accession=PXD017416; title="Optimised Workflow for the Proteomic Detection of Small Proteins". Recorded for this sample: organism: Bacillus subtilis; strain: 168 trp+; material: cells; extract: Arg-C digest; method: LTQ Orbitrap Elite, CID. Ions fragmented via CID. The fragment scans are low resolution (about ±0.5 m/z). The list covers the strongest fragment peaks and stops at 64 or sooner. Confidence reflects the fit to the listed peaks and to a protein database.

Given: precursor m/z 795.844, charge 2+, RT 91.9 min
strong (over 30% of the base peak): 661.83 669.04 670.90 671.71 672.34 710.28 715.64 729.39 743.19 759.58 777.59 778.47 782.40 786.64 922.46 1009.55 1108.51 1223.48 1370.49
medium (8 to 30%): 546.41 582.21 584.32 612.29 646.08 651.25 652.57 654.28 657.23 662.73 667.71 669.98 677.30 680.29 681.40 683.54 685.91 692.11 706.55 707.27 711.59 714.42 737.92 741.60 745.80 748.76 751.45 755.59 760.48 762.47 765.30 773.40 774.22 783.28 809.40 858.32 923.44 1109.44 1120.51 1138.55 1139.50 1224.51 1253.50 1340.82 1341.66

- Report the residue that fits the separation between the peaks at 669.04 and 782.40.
  That is a gap of 113.36, so it matches leucine or isoleucine (L/I) (residue mass 113.08).

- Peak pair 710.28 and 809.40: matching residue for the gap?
  The residue mass of valine (V) is 99.07, which matches the gap of 99.12.

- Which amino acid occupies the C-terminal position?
  Aspartate, symbol D.

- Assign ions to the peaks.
  * 612.29 = y5
* 669.04 = y6
* 782.40 = y7
* 1009.55 = y9
* 1138.55 = y10
* 1253.50 = y11
* 670.90 = y12^2
* 714.42 = y13^2
* 582.21 = b5
* 710.28 = b6
* 809.40 = b7
* 922.46 = b8
* 1108.51 = b10
* 1223.48 = b11
* 1370.49 = b12
* 729.39 = b13^2
* 651.25 = y6-H2O
* 1120.51 = y10-H2O
* 786.64 = prec-H2O^2
* 669.98 = y6 13C
* 783.28 = y7 13C
* 923.44 = b8 13C
* 1109.44 = b10 13C
* 1139.50 = y10 13C
* 1224.51 = b11 13C

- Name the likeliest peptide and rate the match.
  YSSDEKVLGEDFSD, 0.99